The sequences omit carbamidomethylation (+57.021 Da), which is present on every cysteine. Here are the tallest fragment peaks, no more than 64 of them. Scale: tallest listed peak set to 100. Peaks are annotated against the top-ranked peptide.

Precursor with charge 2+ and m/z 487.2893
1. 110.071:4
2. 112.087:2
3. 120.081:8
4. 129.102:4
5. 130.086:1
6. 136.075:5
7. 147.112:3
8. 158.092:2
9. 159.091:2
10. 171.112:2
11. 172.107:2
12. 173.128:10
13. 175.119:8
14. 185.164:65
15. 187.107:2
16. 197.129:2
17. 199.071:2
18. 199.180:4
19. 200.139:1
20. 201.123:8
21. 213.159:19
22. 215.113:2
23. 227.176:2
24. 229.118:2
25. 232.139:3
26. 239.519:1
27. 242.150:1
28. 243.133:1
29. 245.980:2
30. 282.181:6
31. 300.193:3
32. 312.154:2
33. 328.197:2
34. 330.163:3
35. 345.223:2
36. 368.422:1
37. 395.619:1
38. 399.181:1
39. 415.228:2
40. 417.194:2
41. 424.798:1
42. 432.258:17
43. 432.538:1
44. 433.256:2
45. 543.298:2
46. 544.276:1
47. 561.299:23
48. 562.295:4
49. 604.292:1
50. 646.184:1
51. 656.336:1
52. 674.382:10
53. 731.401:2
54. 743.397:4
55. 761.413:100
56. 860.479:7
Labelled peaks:
- imm. R-NH3, 112.087
- y1-NH3, 158.092
- internal LG, 171.112
- internal SL-CO, 173.128
- y1, 175.119
- a2, 185.164
- internal VS, 187.107
- internal SL, 201.123
- b2, 213.159
- y2-NH3, 215.113
- y2, 232.139
- internal LE, 243.133
- b3-H2O, 282.181
- b3, 300.193
- internal SLE-H2O, 312.154
- y3-NH3, 328.197
- internal SLE, 330.163
- y3, 345.223
- y4-NH3, 415.228
- internal SLES, 417.194
- y4, 432.258
- y5-NH3, 544.276
- y5, 561.299
- y6, 674.382
- y7-H2O, 743.397
- y7, 761.413
- y8, 860.479
Candidate peptides: {"LVSLESLGR": "99%"}
Modified residues: none
Monoisotopic mass: 972.5604 Da
Measured neutral mass: 972.564 Da
Specificity: one end was not made by the enzyme

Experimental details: Digestion of the proteins employed trypsin. Run on Q Exactive, fragmented with HCD.